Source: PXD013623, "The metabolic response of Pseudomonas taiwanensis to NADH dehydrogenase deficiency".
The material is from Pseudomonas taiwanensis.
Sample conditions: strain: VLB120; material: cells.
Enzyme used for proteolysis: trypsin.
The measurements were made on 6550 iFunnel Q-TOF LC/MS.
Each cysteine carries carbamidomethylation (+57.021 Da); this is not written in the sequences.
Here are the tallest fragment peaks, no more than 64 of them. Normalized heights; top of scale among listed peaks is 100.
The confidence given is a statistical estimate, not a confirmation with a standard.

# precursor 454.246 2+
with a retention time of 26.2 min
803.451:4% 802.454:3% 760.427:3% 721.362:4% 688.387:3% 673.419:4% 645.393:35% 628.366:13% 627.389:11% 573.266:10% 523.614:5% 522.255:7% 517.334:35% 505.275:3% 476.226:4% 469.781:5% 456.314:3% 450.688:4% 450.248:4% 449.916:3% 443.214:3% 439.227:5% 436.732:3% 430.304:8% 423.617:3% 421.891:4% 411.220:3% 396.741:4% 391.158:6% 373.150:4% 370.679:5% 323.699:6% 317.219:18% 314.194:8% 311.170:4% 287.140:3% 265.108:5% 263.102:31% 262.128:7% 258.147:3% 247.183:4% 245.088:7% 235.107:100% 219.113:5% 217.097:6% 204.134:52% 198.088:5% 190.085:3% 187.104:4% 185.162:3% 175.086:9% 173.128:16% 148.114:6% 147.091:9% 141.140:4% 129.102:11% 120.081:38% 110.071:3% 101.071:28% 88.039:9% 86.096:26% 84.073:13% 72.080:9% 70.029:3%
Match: DFQSIIGK
Estimated probability: 99%
Molecular formula: C41H66N10O13; Explained intensity: 68%; Backbone bonds with an ion: 6 of 7; Protein match: Tryptophan synthase beta chain (trpB, A0A7L9GIZ0); Location: 211-218; Species: Pseudomonas taiwanensis; Precursor neutral mass: 906.477 Da; Order not shown by the fragments: G7-K8
Annotated peaks:
mz,ion
86.096,Imm-L/I
88.039,a1+
101.071,Imm-Q
120.081,Imm-F
129.102,y1-H2O+
204.134,y2+
235.107,a2+
245.088,b2-H2O+
263.102,b2+
314.194,y6-H2O++
317.219,y3+
373.150,b3-H2O+
391.158,b3+
396.741,y7++
430.304,y4+
517.334,y5+
573.266,b5-H2O+
627.389,y6-H2O+
628.366,y6-NH3+
645.393,y6+